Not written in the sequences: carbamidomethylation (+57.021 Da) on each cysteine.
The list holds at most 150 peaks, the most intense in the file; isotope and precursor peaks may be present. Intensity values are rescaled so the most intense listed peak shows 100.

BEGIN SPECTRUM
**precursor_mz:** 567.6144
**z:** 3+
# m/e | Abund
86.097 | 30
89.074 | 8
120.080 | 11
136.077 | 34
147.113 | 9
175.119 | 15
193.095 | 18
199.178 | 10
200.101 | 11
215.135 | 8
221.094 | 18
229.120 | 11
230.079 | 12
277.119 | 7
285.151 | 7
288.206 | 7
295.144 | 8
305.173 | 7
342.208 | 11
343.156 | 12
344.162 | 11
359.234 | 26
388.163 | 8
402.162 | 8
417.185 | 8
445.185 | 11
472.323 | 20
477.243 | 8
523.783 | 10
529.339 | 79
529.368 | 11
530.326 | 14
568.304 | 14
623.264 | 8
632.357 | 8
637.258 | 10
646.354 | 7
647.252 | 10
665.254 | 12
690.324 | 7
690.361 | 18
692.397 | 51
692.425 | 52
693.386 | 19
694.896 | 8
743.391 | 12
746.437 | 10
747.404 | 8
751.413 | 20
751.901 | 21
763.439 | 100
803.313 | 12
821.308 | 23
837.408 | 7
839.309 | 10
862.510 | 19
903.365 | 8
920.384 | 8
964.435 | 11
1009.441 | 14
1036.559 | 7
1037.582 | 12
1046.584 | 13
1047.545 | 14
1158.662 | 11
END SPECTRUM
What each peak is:
  86.097 L/I immonium
  136.077 Y immonium
  175.119 y(1)
  193.095 a(2)
  221.094 b(2)
  342.208 y(3)-NH3
  359.234 y(3)
  388.163 int. CAGV
  472.323 y(4)
  529.339 y(5)
  632.357 y(13)²⁺
  647.252 b(7)-H2O
  692.397 y(6)
  763.439 y(7)
  821.308 b(9)-H2O
  862.510 y(8)
  920.384 b(10)-H2O
  1009.441 b(11)
  1036.559 y(10)
Best candidate: GYGCAGVSSVAYGLLAR - 0.99
PTMs: only the fixed ones | Calculated monoisotopic mass: 1699.8352 Da | Error: -8.1 ppm | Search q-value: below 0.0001 | Precursor neutral mass: 1699.821 Da

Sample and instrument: Sample from Homo sapiens. Conditions of this sample: strain: 201B7 induced pluripotent stem cell line (passage 32); material: cell lysate tryptic digest. The protease here was trypsin. The measurements were made on TripleTOF 5600.